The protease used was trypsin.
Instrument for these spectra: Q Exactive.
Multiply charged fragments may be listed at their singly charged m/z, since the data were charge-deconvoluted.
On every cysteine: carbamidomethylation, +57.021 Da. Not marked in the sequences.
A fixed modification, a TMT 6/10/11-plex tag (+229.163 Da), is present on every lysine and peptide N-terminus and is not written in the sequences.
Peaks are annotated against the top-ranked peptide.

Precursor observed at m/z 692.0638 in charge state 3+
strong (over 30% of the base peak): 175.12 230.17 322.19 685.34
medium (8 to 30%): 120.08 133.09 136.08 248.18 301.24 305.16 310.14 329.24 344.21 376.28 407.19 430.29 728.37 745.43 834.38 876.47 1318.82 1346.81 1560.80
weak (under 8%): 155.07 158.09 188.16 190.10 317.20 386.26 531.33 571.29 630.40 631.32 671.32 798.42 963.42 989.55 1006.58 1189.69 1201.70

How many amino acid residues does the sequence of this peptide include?
The peptide has 14 residues.

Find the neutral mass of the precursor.
That works out to 2073.170 Da: (m/z − 1.00728) × 3.

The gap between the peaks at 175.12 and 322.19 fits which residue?
Peak-to-peak difference 147.07; matches phenylalanine (F), residue mass 147.07.

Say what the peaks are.
322.19 is y2, 230.17 is tag ion, 175.12 is y1, 745.43 is b5, 1346.81 is b8, 728.37 is y6, 120.08 is F immonium, 329.24 is b1, 301.24 is a1, 876.47 is b6, 1318.82 is a8, 407.19 is int(PPPD), 310.14 is int(PPD), 305.16 is y2-NH3, 430.29 is b2, 531.33 is b3, 158.09 is y1-NH3, 989.55 is b7, 631.32 is y5, 630.40 is b4

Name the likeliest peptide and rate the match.
VTTVDMLKPPPDFR
ID confidence: 0.99

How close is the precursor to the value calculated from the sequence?
The m/z should be 692.0639 in theory, so the error is -0.1 ppm.

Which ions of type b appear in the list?
b1, b2, b3, b4, b5, b6, b7 and b8.

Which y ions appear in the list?
y1, y2, y5 and y6.